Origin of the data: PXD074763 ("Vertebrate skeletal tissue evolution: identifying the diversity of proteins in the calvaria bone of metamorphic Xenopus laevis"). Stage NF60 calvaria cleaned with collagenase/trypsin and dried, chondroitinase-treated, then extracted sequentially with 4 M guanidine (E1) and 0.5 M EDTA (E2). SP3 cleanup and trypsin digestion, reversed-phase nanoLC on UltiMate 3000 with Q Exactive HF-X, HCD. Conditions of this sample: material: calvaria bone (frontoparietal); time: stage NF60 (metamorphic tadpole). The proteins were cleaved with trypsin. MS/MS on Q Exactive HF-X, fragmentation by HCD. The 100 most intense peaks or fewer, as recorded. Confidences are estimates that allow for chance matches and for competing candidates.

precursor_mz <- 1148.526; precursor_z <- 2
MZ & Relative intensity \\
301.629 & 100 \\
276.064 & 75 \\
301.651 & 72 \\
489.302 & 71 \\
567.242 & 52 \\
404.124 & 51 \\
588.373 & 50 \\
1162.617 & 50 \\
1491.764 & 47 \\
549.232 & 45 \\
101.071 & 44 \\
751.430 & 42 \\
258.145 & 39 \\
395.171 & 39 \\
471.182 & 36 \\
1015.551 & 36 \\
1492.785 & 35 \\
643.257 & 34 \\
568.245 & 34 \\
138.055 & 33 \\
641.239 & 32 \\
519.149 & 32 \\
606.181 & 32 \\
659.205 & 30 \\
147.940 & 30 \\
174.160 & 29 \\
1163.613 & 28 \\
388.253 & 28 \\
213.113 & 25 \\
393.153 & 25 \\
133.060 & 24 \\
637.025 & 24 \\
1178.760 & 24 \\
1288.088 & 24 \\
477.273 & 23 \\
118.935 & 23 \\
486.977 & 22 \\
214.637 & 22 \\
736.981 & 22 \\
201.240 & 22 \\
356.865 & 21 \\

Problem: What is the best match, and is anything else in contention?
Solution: DC(cam)QDSAQSELFTYYVTLQK (confidence 99%)

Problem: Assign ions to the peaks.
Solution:
Q immonium: 101.071
y2-17: 258.145
b2: 276.064
y3: 388.253
b3: 404.124
internal YVTL: 477.273
y4: 489.302
b4: 519.149
y5: 588.373
b5: 606.181
b6-18: 659.205
y6: 751.430
y8: 1015.551
y9: 1162.617
y9 iso1: 1163.613
y12: 1491.764

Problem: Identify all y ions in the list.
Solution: y3, y4, y5, y6, y8, y9 and y12.